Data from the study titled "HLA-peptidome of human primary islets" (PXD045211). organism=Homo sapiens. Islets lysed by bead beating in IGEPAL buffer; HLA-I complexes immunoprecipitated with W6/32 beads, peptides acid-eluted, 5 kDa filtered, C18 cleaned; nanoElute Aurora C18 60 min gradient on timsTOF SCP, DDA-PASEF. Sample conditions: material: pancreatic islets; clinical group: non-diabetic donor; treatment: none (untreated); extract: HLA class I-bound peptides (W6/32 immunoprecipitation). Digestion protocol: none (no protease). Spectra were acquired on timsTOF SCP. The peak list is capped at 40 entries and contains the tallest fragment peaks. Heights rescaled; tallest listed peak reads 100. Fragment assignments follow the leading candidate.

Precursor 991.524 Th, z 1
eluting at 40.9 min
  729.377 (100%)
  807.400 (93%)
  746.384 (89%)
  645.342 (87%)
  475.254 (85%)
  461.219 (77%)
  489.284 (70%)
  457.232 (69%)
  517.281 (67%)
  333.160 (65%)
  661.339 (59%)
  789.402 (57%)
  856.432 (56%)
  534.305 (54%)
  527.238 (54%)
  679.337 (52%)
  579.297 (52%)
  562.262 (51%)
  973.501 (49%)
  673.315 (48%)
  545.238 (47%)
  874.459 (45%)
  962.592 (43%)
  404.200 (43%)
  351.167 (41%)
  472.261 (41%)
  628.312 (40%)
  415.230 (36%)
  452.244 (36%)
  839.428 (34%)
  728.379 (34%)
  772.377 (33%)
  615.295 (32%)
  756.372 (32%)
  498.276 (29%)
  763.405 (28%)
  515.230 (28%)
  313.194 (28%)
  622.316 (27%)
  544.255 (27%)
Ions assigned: y4 475.254; y5 +F 622.316; y6 +G 679.337; y7 +Q 807.400; b3 +ALQ 313.194; b5 +GF 517.281; b6 +Q 645.342; b7 +T 746.384; b8 +Q 874.459; y4-H2O 457.232; y6-H2O 661.339; y7-H2O 789.402; b6-NH3 628.312; b7-H2O 728.379; b7-NH3 729.377; b8-H2O 856.432; a5 489.284; precursor-H2O 973.501; internal QGF 333.160; internal QGFQ 461.219
Putative peptide: ALQGFQTQV
Estimated probability: 0.99
Runners-up: none close
Modifications: none
Molecular formula: C44H70N12O14
Calculated mass: 990.5134 Da
Cleavages seen: 7 of 8
Protein match: E3 ubiquitin-protein ligase TRIM47 (TRIM47, Q96LD4)
Location: 277-285
Protein's organism: Homo sapiens
Residues the ladder does not order: A1-L2